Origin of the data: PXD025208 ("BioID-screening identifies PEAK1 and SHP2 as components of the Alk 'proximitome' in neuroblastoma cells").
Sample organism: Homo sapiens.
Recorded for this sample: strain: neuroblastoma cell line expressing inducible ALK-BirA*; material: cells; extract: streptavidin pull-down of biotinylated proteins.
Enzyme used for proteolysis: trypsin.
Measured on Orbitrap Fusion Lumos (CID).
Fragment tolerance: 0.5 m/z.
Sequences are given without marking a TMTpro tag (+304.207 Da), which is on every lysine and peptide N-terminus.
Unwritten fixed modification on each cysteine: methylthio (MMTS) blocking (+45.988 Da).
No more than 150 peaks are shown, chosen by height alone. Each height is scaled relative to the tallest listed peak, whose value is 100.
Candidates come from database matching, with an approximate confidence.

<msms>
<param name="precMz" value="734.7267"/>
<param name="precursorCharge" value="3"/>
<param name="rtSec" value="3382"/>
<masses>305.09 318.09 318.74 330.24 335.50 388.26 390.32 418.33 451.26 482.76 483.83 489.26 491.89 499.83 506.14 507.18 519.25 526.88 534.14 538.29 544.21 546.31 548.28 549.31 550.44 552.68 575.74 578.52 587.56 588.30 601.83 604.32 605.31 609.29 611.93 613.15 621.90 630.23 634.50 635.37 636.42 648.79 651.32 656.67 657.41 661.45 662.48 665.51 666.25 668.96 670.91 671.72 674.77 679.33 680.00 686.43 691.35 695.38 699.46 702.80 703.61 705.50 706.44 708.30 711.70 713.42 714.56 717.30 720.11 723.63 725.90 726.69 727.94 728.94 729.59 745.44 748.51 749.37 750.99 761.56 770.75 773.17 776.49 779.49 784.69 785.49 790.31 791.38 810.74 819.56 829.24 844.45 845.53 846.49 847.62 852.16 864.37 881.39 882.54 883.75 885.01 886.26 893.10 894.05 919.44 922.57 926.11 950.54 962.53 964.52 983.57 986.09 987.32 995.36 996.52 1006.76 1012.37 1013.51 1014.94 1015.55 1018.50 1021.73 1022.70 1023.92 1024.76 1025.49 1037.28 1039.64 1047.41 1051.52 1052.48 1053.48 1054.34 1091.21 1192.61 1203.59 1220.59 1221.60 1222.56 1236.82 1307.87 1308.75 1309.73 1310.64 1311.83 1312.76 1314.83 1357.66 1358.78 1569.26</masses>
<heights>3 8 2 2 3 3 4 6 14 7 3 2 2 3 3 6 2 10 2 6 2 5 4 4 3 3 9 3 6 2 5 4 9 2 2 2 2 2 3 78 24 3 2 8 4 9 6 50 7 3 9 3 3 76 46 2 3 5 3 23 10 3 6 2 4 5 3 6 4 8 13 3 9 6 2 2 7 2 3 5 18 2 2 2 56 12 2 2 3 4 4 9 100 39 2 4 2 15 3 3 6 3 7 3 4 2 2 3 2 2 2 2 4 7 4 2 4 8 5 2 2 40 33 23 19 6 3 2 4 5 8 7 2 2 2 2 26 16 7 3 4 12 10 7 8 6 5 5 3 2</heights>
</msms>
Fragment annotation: 390.32 a1; 418.33 b1; 451.26 y1; 526.88 b7++; 538.29 y2; 546.31 b2; 575.74 y8++ or b8++; 604.32 y9++; 635.37 y3; 636.42 y3 M+1; 661.45 y10++; 679.33 b10++; 695.38 b3; 725.90 y11++; 727.94 b11++; 748.51 y4; 749.37 y4 M+1; 784.69 b12++; 845.53 y5; 846.49 y5 M+1; 864.37 b5-NH3; 881.39 b5; 882.54 b5 M+1; 964.52 y6-H2O; 995.36 b6; 996.52 b6 M+1; 1052.48 b7; 1220.59 b9; 1221.60 b9 M+1; 1357.66 b10; 1358.78 b10 M+1
Sequence: LQCGENGPAHPLPSK
Confidence: very strong
Calculated monoisotopic mass: 2201.1582 Da
Precursor error: +0.0 ppm
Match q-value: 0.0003
Species: Homo sapiens
Order not fixed by the main ion series: P8-A9